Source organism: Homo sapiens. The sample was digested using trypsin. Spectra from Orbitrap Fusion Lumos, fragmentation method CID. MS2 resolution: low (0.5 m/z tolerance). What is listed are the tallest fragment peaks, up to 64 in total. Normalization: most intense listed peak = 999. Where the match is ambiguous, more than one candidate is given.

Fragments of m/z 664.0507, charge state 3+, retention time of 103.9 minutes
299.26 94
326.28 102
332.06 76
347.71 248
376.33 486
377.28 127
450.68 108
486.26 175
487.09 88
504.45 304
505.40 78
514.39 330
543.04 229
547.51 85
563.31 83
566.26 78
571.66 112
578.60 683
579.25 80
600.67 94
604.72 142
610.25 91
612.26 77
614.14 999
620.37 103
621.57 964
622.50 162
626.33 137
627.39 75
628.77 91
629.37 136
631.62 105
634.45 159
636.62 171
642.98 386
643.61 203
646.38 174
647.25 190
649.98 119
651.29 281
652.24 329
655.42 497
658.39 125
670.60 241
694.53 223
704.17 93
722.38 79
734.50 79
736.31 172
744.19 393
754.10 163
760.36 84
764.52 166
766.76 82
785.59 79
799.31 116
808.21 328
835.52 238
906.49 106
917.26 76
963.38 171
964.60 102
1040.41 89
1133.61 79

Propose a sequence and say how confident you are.
[+229.1629]-VGQLSEGAIAAIM[+15.9949]QK[+229.1629]
Posterior probability: 0.99

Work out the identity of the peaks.
376.33  y1 +K[+229.1629]
504.45  y2 +Q
651.29  y3 +M[+15.9949]
326.28  y3(2+)
764.52  y4 +I
835.52  y5 +A
906.49  y6 +A
514.39  b3 +[+229.1629]-VGQ
543.04  b9(2+)
578.60  b10(2+) +A
614.14  b11(2+) +A
670.60  b12(2+) +I
744.19  b13(2+) +M[+15.9949]
808.21  b14(2+) +Q
658.39  precursor-H2O(3+)
377.28  y1 M+1
505.40  y2 M+1

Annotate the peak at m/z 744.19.
Identity of m/z 744.19: b13(2+) - the first 13 residues (VGQLSEGAIAAIM), charge 2+.

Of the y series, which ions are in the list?
y1, y2, y3, y4, y5 and y6.